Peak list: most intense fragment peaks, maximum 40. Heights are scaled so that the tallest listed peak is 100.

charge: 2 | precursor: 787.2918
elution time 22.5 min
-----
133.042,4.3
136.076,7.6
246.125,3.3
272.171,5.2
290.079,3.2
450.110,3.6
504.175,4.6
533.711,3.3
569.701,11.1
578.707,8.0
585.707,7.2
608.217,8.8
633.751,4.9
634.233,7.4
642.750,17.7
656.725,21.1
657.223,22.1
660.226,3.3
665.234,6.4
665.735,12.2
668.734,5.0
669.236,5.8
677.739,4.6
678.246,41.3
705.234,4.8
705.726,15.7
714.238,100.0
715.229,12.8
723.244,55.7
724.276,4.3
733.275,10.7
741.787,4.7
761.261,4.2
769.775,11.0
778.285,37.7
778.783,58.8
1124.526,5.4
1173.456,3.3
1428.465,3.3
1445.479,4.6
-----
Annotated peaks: none made
Hits: unidentified

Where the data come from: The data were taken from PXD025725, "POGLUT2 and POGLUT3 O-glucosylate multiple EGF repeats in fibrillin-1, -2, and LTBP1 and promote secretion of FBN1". The analysed material came from Homo sapiens. Sample details: strain: HEK293T; material: recombinant protein purified from conditioned medium; genotype: POGLUT2 and POGLUT3 double knockout; protein: FBN1 C-terminal fragment. Enzymatic digestion was performed using trypsin. Mass spectrometer Q Exactive, fragmentation HCD.